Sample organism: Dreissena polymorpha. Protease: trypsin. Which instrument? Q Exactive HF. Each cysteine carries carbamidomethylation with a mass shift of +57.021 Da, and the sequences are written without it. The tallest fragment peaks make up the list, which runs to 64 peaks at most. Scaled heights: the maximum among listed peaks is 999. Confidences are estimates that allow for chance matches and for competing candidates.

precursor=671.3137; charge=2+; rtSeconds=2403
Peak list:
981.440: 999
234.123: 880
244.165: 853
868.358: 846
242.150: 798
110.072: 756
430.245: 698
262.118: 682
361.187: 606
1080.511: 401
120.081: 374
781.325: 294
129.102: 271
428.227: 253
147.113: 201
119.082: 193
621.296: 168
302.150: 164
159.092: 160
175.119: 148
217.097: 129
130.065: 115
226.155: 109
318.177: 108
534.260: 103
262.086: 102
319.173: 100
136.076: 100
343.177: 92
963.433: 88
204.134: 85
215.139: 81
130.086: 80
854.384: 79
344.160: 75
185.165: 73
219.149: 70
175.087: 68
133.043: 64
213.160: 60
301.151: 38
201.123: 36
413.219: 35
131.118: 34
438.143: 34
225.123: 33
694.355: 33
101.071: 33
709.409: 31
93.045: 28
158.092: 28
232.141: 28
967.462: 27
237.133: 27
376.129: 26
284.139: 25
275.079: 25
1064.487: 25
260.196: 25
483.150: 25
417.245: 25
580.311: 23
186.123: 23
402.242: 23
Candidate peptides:
1. NFVLSCSSQSGR (0.99)
PTMs: only the fixed ones
Precursor mass error: -1.1 ppm
Intensity explained: 52%
Residues the ladder does not order: N1-F2, S8-Q9
Fragment ions: y9 (981.440) | a2 (234.123) | y8 (868.358) | b2 (262.118) | b3 (361.187) | y10 (1080.511) | imm(F) (120.081) | y7 (781.325) | y6 (621.296) | y3-NH3 (302.150) | y1 (175.119) | y5 (534.260) | y3 (319.173) | b3-H2O (343.177) | y9-H2O (963.433) | b3-NH3 (344.160) | int VL-CO (185.165) | imm(C(cam)) (133.043) | int VL (213.160) | int LS (201.123) | imm(Q) (101.071) | y1-NH3 (158.092) | y2 (232.141)